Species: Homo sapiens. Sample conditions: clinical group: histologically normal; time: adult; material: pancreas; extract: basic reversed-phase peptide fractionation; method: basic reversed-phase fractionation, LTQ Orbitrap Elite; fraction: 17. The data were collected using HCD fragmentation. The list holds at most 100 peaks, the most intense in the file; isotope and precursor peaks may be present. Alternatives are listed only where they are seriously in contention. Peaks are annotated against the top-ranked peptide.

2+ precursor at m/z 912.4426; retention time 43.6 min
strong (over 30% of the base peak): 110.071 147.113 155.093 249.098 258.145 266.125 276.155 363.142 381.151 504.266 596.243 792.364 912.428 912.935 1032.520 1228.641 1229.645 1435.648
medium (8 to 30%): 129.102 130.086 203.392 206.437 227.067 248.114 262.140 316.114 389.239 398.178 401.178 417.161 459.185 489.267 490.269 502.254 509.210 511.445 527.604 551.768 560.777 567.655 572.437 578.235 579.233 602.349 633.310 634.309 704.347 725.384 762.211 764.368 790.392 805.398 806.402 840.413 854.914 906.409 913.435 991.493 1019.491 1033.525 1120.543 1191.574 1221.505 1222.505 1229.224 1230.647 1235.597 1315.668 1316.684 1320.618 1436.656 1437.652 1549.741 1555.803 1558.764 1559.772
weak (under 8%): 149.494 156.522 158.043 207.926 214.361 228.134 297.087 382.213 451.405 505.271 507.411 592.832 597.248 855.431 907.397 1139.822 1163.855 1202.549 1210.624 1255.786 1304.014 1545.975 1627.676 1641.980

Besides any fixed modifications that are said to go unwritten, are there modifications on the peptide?
No modification to report.

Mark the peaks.
imm H at 110.071 | y1-18 at 129.102 | y1-17 at 130.086 | y1 at 147.113 | int(GGL) at 228.134 | b2-18 at 248.114 | b2-17 at 249.098 | y2-18 at 258.145 | b2 at 266.125 | y2 at 276.155 | int(AED) at 316.114 | b3-18 at 363.142 | b3 at 381.151 | y3 at 389.239 | int(TAED) at 417.161 | int(QDQS) at 459.185 | y4 at 504.266 | y4+i at 505.271 | b4 at 509.210 | b11-18^2 at 551.768 | b11^2 at 560.777 | b5-18 at 578.235 | b5-18+i at 579.233 | b5 at 596.243 | b5+i at 597.248 | y5 at 633.310 | y5+i at 634.309 | y6 at 704.347 | a7 at 764.368 | b7 at 792.364 | y7 at 805.398 | y7+i at 806.402 | b9 at 906.409 | a10 at 991.493 | b10 at 1019.491 | y10 at 1032.520 | y10+i at 1033.525 | b11 at 1120.543 | b12 at 1191.574 | y12-18 at 1210.624 | y12 at 1228.641 | y12+i at 1229.645 | y12+2i at 1230.647 | y13 at 1315.668 | b13 at 1320.618 | b14 at 1435.648 | b14+i at 1436.656 | b14+2i at 1437.652 | y15 at 1558.764 | y15+i at 1559.772

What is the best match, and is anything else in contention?
HQDQSPVGGLTAEDIEK (0.99)

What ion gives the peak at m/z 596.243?
The peak at m/z 596.243 is assigned to b5, which represents the first 5 residues (HQDQS), charge 1+.